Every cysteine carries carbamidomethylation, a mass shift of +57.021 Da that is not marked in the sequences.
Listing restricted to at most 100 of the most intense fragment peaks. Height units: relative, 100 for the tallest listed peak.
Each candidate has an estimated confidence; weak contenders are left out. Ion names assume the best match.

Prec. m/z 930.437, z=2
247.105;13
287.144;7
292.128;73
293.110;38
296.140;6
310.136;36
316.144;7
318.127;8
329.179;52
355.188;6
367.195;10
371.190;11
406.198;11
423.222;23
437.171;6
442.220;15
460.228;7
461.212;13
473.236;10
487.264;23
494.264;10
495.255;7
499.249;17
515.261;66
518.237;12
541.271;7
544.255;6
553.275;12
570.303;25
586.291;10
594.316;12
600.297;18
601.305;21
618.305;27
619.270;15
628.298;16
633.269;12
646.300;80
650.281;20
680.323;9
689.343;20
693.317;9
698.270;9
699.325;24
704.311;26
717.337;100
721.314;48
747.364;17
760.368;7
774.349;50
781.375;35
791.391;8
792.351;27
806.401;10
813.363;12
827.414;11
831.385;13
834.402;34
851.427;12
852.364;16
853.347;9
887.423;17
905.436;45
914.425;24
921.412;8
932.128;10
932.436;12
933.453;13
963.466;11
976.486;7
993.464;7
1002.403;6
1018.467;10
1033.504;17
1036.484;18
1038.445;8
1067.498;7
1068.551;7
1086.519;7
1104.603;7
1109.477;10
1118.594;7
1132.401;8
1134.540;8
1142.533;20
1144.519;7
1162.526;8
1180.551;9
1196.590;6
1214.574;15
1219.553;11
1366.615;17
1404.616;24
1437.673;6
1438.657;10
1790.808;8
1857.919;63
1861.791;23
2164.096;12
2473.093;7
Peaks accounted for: 310.136 = y2 +QY, 423.222 = y3 +L, 494.264 = y4 +A, 680.323 = y6 +GE, 781.375 = y7 +T, 1086.519 = y10 +GTF, 1214.574 = y12 +AG, 329.179 = b3 +SLQ, 515.261 = b4 +W, 646.300 = b5 +M, 717.337 = b6 +A, 774.349 = b7 +G, 831.385 = b8 +G, 932.436 = b9 +T, 1180.551 = b11 +FT, 1366.615 = b13 +GE, 1437.673 = b14 +A, 292.128 = y2-H2O, 293.110 = y2-NH3, 406.198 = y3-NH3, 628.298 = b5-H2O, 699.325 = b6-H2O, 813.363 = b8-H2O, 914.425 = b9-H2O, 1162.526 = b11-H2O, 1219.553 = b12-H2O, 487.264 = a4, 618.305 = a5, 689.343 = a6, 921.412 = parent-H2O²⁺
Suggested sequence: SLQWMAGGTFTGEALQY
Probability: 99%
Theoretical neutral mass: 1858.8560 Da | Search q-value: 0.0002 | Source protein: Collagen alpha-1(VI) chain (COL6A1, P12109) | Observed mass: 1858.859 Da | Termini: one end was not made by the enzyme | Order not shown by the fragments: S1-Q3, G12-E13, Q16-Y17

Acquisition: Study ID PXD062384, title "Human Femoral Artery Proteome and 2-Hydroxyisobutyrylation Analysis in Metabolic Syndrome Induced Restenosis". The sample material stems from Homo sapiens. For digestion, trypsin was used. Acquisition was done on timsTOF Pro. Peaks come from MaxQuant's processed lists, in which most multiply charged fragments are given as 1+.